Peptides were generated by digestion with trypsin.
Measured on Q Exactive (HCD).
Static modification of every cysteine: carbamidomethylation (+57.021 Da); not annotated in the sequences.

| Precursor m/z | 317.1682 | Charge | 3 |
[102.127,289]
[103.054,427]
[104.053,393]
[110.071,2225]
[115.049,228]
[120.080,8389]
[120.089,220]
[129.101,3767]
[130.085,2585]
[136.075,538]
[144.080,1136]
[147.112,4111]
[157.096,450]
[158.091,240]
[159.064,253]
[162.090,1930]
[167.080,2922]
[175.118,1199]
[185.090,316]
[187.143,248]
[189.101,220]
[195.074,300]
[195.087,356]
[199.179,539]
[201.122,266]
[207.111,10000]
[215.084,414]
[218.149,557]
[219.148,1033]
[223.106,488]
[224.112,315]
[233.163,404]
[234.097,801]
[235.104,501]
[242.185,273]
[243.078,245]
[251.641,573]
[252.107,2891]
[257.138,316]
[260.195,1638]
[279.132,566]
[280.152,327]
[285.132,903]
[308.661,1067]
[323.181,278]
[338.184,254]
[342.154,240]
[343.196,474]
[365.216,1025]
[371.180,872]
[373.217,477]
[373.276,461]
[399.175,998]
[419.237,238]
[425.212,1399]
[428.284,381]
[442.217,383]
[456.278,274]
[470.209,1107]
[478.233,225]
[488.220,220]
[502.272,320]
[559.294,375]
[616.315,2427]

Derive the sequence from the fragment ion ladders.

Precursor neutral mass is 948.483 Da (m/z 317.1682, charge state 3+).

y-ion ladder, read starting at the C-terminus, from H2O plus a proton (19.018):
y1 147.112: +128.094 = K
y2 218.149: +71.037 = A
y3 365.216: +147.067 = F
y4 502.272: +137.056 = H
y5 559.294: +57.022 = G
y6 616.315: +57.021 = G
How far from the last y ion to MH+? 333.18 = residues not identified by this step

Reading, N- to C-terminus: <333.18>GGHFAK (unresolved stretches are given as masses).

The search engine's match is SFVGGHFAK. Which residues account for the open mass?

333.18 = SFV (calculated 333.169)
Peptide mass: 948.482 Da (calculated).

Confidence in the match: 0.99
Assigned peaks: 147.112 -> y1; 218.149 -> y2; 365.216 -> y3; 502.272 -> y4; 251.641 -> y4(2+); 559.294 -> y5; 280.152 -> y5(2+); 616.315 -> y6; 308.661 -> y6(2+); 235.104 -> b2; 129.101 -> y1-H2O; 130.085 -> y1-NH3; 201.122 -> y2-NH3; 207.111 -> a2; 115.049 -> internal GG; 157.096 -> internal VG; 195.087 -> internal GH; 252.107 -> internal GGH; 257.138 -> internal HF-CO; 285.132 -> internal HF; 342.154 -> internal GHF; 399.175 -> internal GGHF; 110.071 -> immonium H; 120.080 -> immonium F